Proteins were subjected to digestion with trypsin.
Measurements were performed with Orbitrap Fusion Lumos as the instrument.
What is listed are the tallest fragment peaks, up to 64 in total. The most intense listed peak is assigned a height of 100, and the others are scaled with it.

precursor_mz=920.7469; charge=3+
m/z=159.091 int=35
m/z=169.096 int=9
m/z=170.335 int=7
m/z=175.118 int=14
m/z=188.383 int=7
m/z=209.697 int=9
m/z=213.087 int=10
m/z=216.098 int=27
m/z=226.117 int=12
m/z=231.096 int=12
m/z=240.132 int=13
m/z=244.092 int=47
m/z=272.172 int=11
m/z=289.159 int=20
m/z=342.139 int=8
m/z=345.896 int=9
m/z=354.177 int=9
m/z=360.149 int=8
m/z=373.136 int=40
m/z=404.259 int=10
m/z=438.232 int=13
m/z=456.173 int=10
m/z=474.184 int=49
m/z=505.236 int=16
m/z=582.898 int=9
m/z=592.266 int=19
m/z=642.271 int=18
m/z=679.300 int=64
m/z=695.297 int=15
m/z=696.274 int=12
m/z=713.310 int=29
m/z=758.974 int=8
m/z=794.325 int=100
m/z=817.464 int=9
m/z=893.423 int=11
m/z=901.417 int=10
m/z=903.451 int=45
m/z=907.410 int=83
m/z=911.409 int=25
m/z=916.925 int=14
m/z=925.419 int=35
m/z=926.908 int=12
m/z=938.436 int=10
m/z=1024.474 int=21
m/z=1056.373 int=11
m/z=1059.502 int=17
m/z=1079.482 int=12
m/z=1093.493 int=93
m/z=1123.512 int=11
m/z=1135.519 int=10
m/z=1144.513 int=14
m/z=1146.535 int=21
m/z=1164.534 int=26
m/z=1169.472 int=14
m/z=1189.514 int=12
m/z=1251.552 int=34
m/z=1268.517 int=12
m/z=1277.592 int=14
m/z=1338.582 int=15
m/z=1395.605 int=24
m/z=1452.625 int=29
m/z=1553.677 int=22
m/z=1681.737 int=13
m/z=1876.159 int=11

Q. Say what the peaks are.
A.
175.118 → y1
289.159 → y2
505.236 → y4
592.266 → y5
679.300 → y6
794.325 → y7
907.410 → y8
1093.493 → y9
1164.534 → y10
1251.552 → y11
1338.582 → y12
1395.605 → y13
1452.625 → y14
1553.677 → y15
1681.737 → y17
925.419 → y19++
1024.474 → y21++
244.092 → b2
373.136 → b3
474.184 → b4
642.271 → b6
713.310 → b7
911.409 → b9
1135.519 → y24-NH3++
456.173 → b4-H2O
695.297 → b7-H2O
696.274 → b7-NH3
216.098 → a2
169.096 → int PA
213.087 → int ET-H2O
226.117 → int PAG
231.096 → int ET
240.132 → int PAA
438.232 → int PAAPT
159.091 → W immonium

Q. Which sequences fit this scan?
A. NEETPAAPTPAGATGGSSAWLDSSSENR
Probability correct: 99%

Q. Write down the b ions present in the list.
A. b2, b3, b4, b6, b7 and b9.

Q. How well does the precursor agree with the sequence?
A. The calculated m/z comes out at 920.7496, for an error of -3.0 ppm.